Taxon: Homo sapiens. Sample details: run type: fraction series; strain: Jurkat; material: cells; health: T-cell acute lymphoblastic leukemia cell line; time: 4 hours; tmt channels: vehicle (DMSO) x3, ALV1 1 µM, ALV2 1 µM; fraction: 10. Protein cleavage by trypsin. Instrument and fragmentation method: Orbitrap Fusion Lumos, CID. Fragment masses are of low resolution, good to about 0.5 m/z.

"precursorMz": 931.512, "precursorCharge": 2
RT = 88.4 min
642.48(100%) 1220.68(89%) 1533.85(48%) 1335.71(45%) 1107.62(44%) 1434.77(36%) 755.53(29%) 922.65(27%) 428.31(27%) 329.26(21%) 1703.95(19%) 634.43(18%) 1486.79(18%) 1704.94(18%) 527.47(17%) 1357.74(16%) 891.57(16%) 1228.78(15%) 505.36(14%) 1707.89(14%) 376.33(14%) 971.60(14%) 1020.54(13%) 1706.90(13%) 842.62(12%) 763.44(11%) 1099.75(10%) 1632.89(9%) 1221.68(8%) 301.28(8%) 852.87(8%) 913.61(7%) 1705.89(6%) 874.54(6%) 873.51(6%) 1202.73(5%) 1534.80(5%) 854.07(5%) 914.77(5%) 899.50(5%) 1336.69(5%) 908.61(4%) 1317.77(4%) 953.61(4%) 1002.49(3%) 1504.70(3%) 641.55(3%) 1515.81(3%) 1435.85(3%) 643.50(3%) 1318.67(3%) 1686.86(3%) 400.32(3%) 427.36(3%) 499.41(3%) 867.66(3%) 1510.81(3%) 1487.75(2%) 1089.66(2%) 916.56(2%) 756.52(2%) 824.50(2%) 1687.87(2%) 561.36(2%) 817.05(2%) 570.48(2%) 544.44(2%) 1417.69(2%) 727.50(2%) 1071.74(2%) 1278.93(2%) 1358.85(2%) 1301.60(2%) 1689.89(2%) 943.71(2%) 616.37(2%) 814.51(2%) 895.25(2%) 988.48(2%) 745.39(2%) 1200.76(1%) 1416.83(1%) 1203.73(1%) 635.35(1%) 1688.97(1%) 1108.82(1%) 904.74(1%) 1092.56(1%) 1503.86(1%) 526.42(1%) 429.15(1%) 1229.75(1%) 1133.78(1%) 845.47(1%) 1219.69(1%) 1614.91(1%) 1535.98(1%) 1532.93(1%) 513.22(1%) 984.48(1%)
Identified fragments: b4 = 642.48, y8 = 1220.68, y11 = 1533.85, y9 = 1335.71, y7 = 1107.62, y10 = 1434.77, b5 = 755.53, prec-H2O++ = 922.65, b2 = 428.31, b1 = 329.26, y3 = 634.43, b11 = 1486.79, b3 = 527.47, b10 = 1357.74, y5 = 891.57, b9 = 1228.78, y2 = 505.36, y1 = 376.33, b7 = 971.60, y6 = 1020.54, b6 = 842.62, y4 = 763.44, b8 = 1099.75, y8 iso1 = 1221.68, a1 = 301.28, y5-NH3 = 874.54, y5-H2O = 873.51, y8-H2O = 1202.73, y11 iso1 = 1534.80, y9 iso1 = 1336.69, y9-H2O = 1317.77, b7-H2O = 953.61, y6-H2O = 1002.49, y11-H2O = 1515.81, y10 iso1 = 1435.85, b4 iso1 = 643.50, a2 = 400.32, a3 = 499.41, b11 iso1 = 1487.75, y7-H2O = 1089.66, b5 iso1 = 756.52, b6-H2O = 824.50, b10 iso1 = 1358.85, y3 iso1 = 635.35, b2 iso1 = 429.15, b9 iso1 = 1229.75
Leading candidate: (+229.16)-VVVDLSEQEEEK(+229.16)
How sure: 99%
Chemical formula: C75[13C]8H138N16[15N]2O29; Matched intensity: 80%; Bond coverage: 11 of 11; Precursor neutral mass: 1861.009 Da